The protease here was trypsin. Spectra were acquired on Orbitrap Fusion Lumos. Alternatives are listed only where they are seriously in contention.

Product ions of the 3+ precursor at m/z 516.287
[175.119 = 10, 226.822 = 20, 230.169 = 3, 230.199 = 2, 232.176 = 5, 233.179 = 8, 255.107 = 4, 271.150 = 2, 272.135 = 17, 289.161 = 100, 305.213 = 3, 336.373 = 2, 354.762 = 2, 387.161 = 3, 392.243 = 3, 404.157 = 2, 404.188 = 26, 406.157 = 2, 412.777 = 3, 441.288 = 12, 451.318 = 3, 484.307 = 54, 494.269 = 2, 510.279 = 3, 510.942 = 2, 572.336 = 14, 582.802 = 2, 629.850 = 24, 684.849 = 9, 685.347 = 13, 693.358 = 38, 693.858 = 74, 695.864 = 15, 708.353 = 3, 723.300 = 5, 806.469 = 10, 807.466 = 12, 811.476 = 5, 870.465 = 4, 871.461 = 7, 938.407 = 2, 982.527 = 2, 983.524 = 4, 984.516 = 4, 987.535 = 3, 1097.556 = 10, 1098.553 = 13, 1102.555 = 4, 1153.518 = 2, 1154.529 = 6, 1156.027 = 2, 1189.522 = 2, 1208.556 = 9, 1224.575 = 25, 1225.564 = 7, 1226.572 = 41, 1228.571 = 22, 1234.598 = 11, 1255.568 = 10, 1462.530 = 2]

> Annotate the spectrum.
m/z 175.12: y_1
m/z 289.16: y_2
m/z 404.19: y_3
m/z 723.30: y_6
m/z 392.24: b_1
m/z 412.78: b_2++
m/z 441.29: b_3++
m/z 572.34: b_5++
m/z 629.85: b_6++
m/z 271.15: y_2-H2O
m/z 272.14: y_2-NH3
m/z 387.16: y_3-NH3
m/z 510.28: precursor-H2O+++
m/z 305.21: intact tag

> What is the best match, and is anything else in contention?
(+304.21)-SK(+304.21)GFDDNR
Assignment confidence: 99%